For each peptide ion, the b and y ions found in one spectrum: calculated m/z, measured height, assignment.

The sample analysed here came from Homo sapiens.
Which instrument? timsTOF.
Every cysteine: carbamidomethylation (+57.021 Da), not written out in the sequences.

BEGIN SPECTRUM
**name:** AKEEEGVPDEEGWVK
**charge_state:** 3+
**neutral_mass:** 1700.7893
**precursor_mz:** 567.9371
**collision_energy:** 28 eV
246.1812 0.344 "y2+"
329.1819 0.328 "b3+"
458.2245 0.518 "b4+"
480.2271 0.731 "y8++"
489.2820 0.257 "y4+"
542.7433 0.364 "b10++"
587.2672 0.257 "b5+"
607.2646 0.411 "b11++"
618.3246 0.348 "y5+"
644.2886 1.000 "b6+"
743.3570 0.423 "b7+"
747.3672 0.296 "y6+"
751.8359 0.403 "y13++"
862.3941 0.601 "y7+"
959.4469 0.340 "y8+"
1084.4794 0.198 "b10+"
1115.5367 0.304 "y10+"
END SPECTRUM

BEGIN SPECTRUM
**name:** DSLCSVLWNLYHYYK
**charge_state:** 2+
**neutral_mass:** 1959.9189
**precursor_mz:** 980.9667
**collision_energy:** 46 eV
316.1503 0.432 "b3+"
473.2395 0.617 "y3+"
476.1810 0.370 "b4+"
610.2984 0.556 "y4+"
662.2814 0.988 "b6+"
773.3617 0.605 "y5+"
775.3655 0.876 "b7+"
1000.4887 0.568 "y7+"
1186.5680 0.642 "y8+"
1188.5718 0.889 "b10+"
1299.6521 1.000 "y9+"
1485.7526 0.457 "y11+"
1488.6940 0.852 "b12+"
END SPECTRUM

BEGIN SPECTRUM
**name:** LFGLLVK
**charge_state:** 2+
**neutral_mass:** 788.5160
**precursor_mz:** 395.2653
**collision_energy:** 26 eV
246.1812 0.090 "y2+"
261.1598 0.143 "b2+"
318.1812 0.107 "b3+"
359.2653 0.125 "y3+"
431.2653 0.108 "b4+"
472.3493 0.061 "y4+"
529.3708 0.334 "y5+"
676.4392 1.000 "y6+"
END SPECTRUM

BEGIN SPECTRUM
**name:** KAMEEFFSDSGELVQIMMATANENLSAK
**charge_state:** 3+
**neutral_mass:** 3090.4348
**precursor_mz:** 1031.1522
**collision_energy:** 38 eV
532.3090 0.539 "y5+"
661.3515 0.677 "y6+"
761.3736 0.377 "y14++"
775.3945 0.454 "y7+"
810.9078 0.923 "y15++"
846.4316 0.508 "y8+"
906.4296 0.762 "b16++"
947.4792 0.392 "y9+"
971.9499 1.000 "b17++"
1018.5164 0.354 "y10+"
1072.9886 0.323 "b19++"
1123.5126 0.923 "b20++"
1149.5569 0.369 "y11+"
1252.0958 0.415 "y23++"
1393.6814 0.615 "y13+"
1394.1373 0.516 "b25++"
END SPECTRUM

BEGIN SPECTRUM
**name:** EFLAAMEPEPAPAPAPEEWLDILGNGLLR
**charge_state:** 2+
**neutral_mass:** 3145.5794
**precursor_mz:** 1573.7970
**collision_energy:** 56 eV
458.3085 0.360 "y4+"
742.4570 0.867 "y7+"
792.3597 0.653 "b7+"
855.5411 1.000 "y8+"
1186.5449 0.520 "b11+"
1522.7246 0.854 "b15+"
END SPECTRUM

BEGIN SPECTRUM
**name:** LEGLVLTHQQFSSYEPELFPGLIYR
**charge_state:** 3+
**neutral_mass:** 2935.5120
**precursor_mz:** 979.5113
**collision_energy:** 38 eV
243.1339 0.324 "b2+"
300.1554 0.432 "b3+"
338.1823 0.955 "y2+"
359.7159 0.509 "y6++"
413.2395 0.509 "b4+"
433.2502 0.469 "y7++"
451.2664 0.302 "y3+"
489.7922 0.338 "y8++"
512.3079 0.189 "b5+"
560.3115 0.167 "b10++"
564.3504 0.356 "y4+"
602.8399 0.671 "y10++"
621.3719 0.788 "y5+"
625.3920 0.225 "b6+"
633.8457 0.491 "b11++"
667.3611 0.270 "y11++"
677.3617 0.248 "b12++"
718.4246 0.622 "y6+"
720.8777 0.455 "b13++"
726.4396 0.153 "b7+"
792.4089 0.496 "y13++"
802.4094 0.261 "b14++"
835.9249 0.167 "y14++"
865.4930 0.302 "y7+"
866.9307 1.000 "b15++"
915.4570 0.406 "b16++"
973.4883 0.478 "y16++"
978.5771 0.225 "y8+"
979.9783 0.261 "b17++"
991.5571 0.185 "b9+"
1036.5204 0.342 "b18++"
1037.5177 0.365 "y17++"
1107.6198 0.171 "y9+"
1110.0546 0.180 "b19++"
1119.6157 0.302 "b10+"
1204.6725 0.392 "y10+"
1213.1129 0.329 "y20++"
1262.6472 0.302 "y21++"
1333.7151 0.176 "y11+"
1440.7482 0.185 "b13+"
1496.7784 0.212 "y12+"
END SPECTRUM

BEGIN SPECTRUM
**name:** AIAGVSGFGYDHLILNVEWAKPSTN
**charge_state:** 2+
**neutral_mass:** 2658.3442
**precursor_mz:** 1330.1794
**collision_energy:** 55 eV
412.2554 0.646 "b5+"
418.1932 1.000 "y4+"
546.2882 0.585 "y5+"
703.3774 0.488 "b8+"
760.3988 0.805 "b9+"
803.4046 0.732 "y7+"
932.4472 0.488 "y8+"
1145.5586 0.659 "y10+"
END SPECTRUM

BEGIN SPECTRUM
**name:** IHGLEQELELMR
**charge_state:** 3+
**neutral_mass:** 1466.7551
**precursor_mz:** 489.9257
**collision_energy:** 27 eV
306.1594 0.632 "y2+"
308.1717 0.434 "b3+"
419.2435 0.603 "y3+"
421.2558 1.000 "b4+"
548.2861 0.750 "y4+"
550.2984 0.397 "b5+"
661.3702 0.581 "y5+"
678.3569 0.441 "b6+"
790.4128 0.478 "y6+"
807.3995 0.735 "b7+"
920.4836 0.206 "b8+"
END SPECTRUM

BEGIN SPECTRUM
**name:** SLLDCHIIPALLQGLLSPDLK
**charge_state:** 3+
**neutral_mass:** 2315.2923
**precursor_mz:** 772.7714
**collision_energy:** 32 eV
472.2766 0.466 "y4+"
476.7497 0.676 "b8++"
542.3240 0.460 "y10++"
559.3086 0.631 "y5+"
560.7946 0.761 "b10++"
617.3367 1.000 "b11++"
634.3846 0.222 "y12++"
672.3926 0.216 "y6+"
673.8787 0.653 "b12++"
682.9110 0.256 "y13++"
766.4187 0.710 "b14++"
785.4767 0.466 "y7+"
839.4080 0.278 "b7+"
842.4982 0.369 "y8+"
879.5027 0.398 "b16++"
952.4921 0.369 "b8+"
970.5568 0.523 "y9+"
971.5452 0.312 "b18++"
1083.6409 0.528 "y10+"
1120.5819 0.472 "b10+"
END SPECTRUM

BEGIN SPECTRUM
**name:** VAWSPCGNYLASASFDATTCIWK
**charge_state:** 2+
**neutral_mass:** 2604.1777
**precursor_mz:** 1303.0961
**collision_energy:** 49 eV
808.4022 0.782 "y6+"
879.4393 0.964 "y7+"
1035.4353 0.600 "b9+"
1228.5667 1.000 "y10+"
1386.6359 0.764 "y12+"
END SPECTRUM

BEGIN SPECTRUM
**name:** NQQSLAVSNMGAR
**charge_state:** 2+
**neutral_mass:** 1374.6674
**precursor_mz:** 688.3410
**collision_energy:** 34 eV
243.1088 0.266 "b2+"
246.1561 0.175 "y2+"
303.1775 0.219 "y3+"
371.1674 0.384 "b3+"
434.2180 0.320 "y4+"
458.1994 0.296 "b4+"
548.2609 0.168 "y5+"
571.2834 0.310 "b5+"
635.2930 1.000 "y6+"
642.3206 0.478 "b6+"
734.3614 0.391 "y7+"
741.3890 0.290 "b7+"
805.3985 0.939 "y8+"
918.4825 0.380 "y9+"
942.4639 0.290 "b9+"
1005.5146 0.465 "y10+"
1073.5044 0.104 "b10+"
1133.5731 0.131 "y11+"
END SPECTRUM